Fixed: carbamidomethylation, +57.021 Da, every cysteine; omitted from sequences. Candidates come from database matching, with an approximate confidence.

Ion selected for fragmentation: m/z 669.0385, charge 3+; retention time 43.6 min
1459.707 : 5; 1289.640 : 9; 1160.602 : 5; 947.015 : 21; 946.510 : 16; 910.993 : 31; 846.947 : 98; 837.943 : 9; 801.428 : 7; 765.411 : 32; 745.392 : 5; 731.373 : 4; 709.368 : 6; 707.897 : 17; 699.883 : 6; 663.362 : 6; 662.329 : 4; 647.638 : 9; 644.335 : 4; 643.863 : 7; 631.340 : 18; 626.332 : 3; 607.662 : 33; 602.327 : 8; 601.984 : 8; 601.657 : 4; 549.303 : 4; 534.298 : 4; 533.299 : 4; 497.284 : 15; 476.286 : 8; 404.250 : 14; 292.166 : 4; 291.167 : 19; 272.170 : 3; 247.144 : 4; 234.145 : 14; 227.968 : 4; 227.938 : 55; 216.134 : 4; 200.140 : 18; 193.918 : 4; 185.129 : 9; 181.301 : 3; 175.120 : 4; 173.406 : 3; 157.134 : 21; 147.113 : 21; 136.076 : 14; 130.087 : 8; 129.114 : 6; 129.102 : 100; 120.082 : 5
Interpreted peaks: 147.11 = y1+; 234.15 = y2+; 291.17 = y3+; 404.25 = y4+; 533.30 = y5+; 662.33 = y6+; 643.86 = y11++; 707.90 = y12++; 765.41 = y13++; 846.95 = y14++; 910.99 = y15++; 607.66 = y15+++; 946.51 = y16++; 631.34 = y16+++; 185.13 = b2+; 476.29 = b4+; 801.43 = b13++; 129.10 = y1-H2O+; 130.09 = y1-NH3+; 216.13 = y2-H2O+; 837.94 = y14-H2O++; 157.13 = a2+; 663.36 = p-NH3+++; 200.14 = AK internal; 292.17 = KY internal; 129.11 = imm. R; 136.08 = imm. Y; 947.02 = y16++ M+1
Interpretation: LAKYN[Deamidated]QILRIEEELGSK
Assignment confidence: 0.90
Alternative assignments: LAKYNQ[Deamidated]ILRIEEELGSK (confidence 0.10)
Mods: deamidation on N5
Formula: C89H149N23O29
Calculated mass: 2004.0892 Da
Precursor mass error: +2.2 ppm
Explained intensity: 75%
Backbone bonds with an ion: 12 of 16
Order not fixed by the main ion series: I7-E11

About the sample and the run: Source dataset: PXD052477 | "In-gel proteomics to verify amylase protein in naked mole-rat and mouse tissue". The study covers Mus musculus and Heterocephalus glaber. Conditions of this sample: extract: in-gel tryptic digest. Cleavage enzyme: trypsin. Run on Orbitrap Exploris 480, fragmented with HCD.